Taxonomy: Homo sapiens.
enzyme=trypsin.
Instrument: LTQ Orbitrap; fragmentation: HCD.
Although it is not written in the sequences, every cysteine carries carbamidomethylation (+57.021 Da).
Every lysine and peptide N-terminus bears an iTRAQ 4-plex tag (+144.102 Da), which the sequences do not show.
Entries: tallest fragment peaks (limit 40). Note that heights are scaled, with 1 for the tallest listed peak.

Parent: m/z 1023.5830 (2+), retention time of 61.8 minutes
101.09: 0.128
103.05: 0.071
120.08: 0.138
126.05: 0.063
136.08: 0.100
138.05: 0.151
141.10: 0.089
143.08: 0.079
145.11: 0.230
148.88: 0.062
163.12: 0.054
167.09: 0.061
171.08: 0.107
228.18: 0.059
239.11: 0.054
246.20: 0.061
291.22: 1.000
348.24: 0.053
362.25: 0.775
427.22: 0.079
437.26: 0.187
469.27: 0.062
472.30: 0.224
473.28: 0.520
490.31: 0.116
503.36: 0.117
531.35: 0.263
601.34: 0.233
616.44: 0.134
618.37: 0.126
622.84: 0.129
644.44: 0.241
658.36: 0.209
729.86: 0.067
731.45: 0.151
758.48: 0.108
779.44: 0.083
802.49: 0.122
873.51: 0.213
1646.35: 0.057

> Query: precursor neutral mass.
Evaluating 2 × (m/z − 1.00728) gives 2045.151 Da.

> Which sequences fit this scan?
NKLNDLEEALQQAK (prob. 99%)

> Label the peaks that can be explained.
145.11 -> intact tag; 291.22 -> y1; 362.25 -> y2; 472.30 -> y3-H2O; 473.28 -> y3-NH3; 490.31 -> y3; 503.36 -> a2; 531.35 -> b2; 601.34 -> y4-NH3; 616.44 -> a3; 618.37 -> y4; 622.84 -> b8²⁺; 644.44 -> b3; 658.36 -> b9²⁺; 731.45 -> y5; 758.48 -> b4; 802.49 -> y6; 873.51 -> b5